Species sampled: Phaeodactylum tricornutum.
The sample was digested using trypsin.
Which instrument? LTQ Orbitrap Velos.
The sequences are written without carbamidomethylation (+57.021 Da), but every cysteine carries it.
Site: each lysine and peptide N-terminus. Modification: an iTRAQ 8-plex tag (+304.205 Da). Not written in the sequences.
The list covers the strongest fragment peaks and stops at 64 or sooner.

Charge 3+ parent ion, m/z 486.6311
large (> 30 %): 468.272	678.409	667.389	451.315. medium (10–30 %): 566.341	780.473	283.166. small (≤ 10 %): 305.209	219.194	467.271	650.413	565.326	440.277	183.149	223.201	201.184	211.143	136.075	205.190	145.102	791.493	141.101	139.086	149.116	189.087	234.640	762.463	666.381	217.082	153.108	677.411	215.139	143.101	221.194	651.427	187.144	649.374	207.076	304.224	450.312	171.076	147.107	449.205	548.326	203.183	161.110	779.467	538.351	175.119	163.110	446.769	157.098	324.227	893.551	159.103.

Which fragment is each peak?
451.32: y1+; 566.34: y2+; 667.39: y3+; 780.47: y4+; 893.55: y5+; 468.27: b1+; 565.33: b2+; 678.41: b3+; 791.49: b4+; 548.33: y2-H2O+; 649.37: y3-H2O+; 762.46: y4-H2O+; 440.28: a1+; 650.41: a3+; 183.15: int PI-CO; 187.14: int IT-CO; 189.09: int TD-CO; 211.14: int PI; 215.14: int IT; 217.08: int TD; 324.23: int PII; 136.08: imm. Y; 305.21: whole tag

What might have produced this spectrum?
YPIITDK 99%

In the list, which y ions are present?
y1, y2, y3, y4 and y5.